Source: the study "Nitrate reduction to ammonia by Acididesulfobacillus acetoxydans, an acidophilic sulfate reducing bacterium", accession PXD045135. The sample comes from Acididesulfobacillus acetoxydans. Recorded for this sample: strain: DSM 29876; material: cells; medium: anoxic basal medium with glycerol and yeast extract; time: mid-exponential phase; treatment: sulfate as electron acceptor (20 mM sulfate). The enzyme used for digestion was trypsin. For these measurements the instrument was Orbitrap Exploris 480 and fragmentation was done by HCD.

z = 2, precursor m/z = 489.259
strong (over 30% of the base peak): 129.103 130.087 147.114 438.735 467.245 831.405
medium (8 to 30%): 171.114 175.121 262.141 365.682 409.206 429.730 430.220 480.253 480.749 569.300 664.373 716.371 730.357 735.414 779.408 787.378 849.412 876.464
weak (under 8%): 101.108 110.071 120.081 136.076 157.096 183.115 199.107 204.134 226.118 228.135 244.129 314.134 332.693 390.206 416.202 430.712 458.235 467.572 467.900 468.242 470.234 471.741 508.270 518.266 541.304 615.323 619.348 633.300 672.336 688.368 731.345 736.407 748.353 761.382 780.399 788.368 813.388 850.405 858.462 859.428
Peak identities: 147.114 = y1 +K, 262.141 = y2 +D, 409.206 = y3 +F, 508.270 = y4 +V, 664.373 = y5 +R, 332.693 = y5++, 779.408 = y6 +D, 390.206 = y6++, 876.464 = y7 +P, 438.735 = y7++, 199.107 = b2 +TP, 314.134 = b3 +D, 470.234 = b4 +R, 569.300 = b5 +V, 716.371 = b6 +F, 831.405 = b7 +D, 416.202 = b7++, 129.103 = y1-H2O, 130.087 = y1-NH3, 244.129 = y2-H2O, 761.382 = y6-H2O, 858.462 = y7-H2O, 859.428 = y7-NH3, 429.730 = y7-H2O++, 430.220 = y7-NH3++, 813.388 = b7-H2O, 171.114 = a2, 480.253 = precursor-H2O++, 480.749 = precursor-NH3++, 615.323 = internal PDRVF, 101.108 = Imm-K, 120.081 = Imm-F
First choice: TPDRVFDK
Reliability: 99%
Competing matches: n/a
Formula: C43H68N12O14
Share of listed intensity explained: 69%
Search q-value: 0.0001
Observed mass: 976.503 Da
Order taken from the database: none